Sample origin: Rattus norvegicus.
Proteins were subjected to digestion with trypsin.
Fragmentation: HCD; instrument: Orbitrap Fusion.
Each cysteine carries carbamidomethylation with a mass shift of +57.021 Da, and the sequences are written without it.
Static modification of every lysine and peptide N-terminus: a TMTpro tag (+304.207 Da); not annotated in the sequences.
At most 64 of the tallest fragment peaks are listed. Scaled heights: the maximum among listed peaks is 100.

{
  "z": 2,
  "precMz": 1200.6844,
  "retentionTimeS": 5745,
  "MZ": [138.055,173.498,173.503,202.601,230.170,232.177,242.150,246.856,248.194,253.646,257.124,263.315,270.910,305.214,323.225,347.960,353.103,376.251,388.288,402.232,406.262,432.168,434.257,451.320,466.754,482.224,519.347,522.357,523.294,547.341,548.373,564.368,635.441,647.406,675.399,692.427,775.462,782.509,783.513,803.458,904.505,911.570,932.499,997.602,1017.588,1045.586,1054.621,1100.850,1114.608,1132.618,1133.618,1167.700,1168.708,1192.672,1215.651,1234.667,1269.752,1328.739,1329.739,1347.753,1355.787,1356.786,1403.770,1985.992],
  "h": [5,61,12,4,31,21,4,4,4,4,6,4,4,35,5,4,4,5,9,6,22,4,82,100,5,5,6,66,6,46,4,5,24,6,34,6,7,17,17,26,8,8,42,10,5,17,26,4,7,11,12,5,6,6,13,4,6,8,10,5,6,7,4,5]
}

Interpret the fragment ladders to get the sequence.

The precursor m/z of 1200.6844 at charge 2+ translates to a neutral mass of 2399.354 Da.

In the y series, reading runs from the C-terminus and begins at water plus a proton (19.018):
y1 451.320: +432.302 = K(+304.21)
y2 522.357: +71.037 = A
y3 635.441: +113.084 = L/I
y4 782.509: +147.068 = F
y6 997.602: +215.093 = a gap consistent with N + T, or Q + S
y7 1054.621: +57.019 = G
y8 1167.700: +113.079 = L/I
y10 1355.787: +188.087 = a gap consistent with S + T
The whole peptide (MH+) lies 1044.57 above the last y ion, matching residues not identified by this step

In the b series, reading runs from the N-terminus and begins at a proton (1.007):
b1 434.257: +433.250 = E with the terminal +304.21
b2 547.341: +113.084 = L/I
b3 675.399: +128.058 = Q
b4 803.458: +128.059 = Q
b5 932.499: +129.041 = E
b6 1045.586: +113.087 = L/I
b7 1132.618: +87.032 = S
b ion 1403.770: +271.152 = residues not identified by this step

Between the cleavages of b 1132.618 and y 1167.700, by the precursor mass: 101.05 = T

What the steps support is ELQQELSTLG(215.093 Da)FLAK; they leave the rest open. L is written for L/I.

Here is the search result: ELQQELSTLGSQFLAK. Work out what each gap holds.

The gap of 215.093 is SQ, calculated 215.091.
The whole peptide comes to 2399.356 Da, against 2399.354 measured.

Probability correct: 99%
Ion assignments: 242.15 internal-LQ, 257.12 internal-QQ, 305.21 cleaved tag, 406.26 a1, 434.26 b1, 451.32 y1, 519.35 a2, 522.36 y2, 547.34 b2, 635.44 y3, 647.41 a3, 675.40 b3, 775.46 a4, 782.51 y4, 803.46 b4, 904.51 a5, 932.50 b5, 997.60 y6, 1017.59 a6, 1045.59 b6, 1054.62 y7, 1114.61 b7-18, 1132.62 b7, 1133.62 b7 13C, 1167.70 y8, 1168.71 y8 13C, 1215.65 b8-18, 1328.74 b9-18, 1329.74 b9-18 13C, 1355.79 y10, 1356.79 y10 13C, 1403.77 b10